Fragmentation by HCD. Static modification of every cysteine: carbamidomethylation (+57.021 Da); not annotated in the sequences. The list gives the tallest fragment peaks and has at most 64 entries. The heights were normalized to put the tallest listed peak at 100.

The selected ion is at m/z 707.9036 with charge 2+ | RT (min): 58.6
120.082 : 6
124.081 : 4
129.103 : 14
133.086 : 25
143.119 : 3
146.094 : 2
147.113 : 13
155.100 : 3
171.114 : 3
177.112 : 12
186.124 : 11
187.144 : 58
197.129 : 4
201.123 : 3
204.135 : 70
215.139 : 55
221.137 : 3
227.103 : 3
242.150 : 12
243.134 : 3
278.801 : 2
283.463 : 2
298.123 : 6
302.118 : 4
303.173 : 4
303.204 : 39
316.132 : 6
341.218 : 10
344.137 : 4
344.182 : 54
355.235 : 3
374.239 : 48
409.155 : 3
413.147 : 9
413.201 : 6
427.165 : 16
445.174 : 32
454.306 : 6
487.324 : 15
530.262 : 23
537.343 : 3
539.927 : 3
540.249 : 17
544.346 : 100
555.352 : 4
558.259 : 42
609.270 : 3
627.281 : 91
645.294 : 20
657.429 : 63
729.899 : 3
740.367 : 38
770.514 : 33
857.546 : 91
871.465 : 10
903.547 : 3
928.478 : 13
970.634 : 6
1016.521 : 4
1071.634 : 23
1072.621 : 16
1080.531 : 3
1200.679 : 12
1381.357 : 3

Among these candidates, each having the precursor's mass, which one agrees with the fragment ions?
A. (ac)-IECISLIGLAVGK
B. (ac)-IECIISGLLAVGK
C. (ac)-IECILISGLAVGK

Best fit: A
The matched b and y ions number 15 for A, 11 for B and 12 for C.

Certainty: 98%
Fragment assignments: {"129.10": "y_1-H2O", "143.12": "int(IG-CO)", "147.11": "y_1", "171.11": "int(IG)", "186.12": "y_2-H2O", "201.12": "int(IS)", "204.14": "y_2", "242.15": "int(GLA)", "303.20": "y_3", "341.22": "int(GLAV)", "355.24": "int(IGLA)", "374.24": "y_4", "427.17": "b_3-H2O", "445.17": "b_3", "487.32": "y_5", "530.26": "a_4", "540.25": "b_4-H2O", "544.35": "y_6", "558.26": "b_4", "627.28": "b_5-H2O", "645.29": "b_5", "657.43": "y_7", "740.37": "b_6-H2O", "770.51": "y_8", "857.55": "y_9", "871.47": "b_7", "928.48": "b_8", "970.63": "y_10"}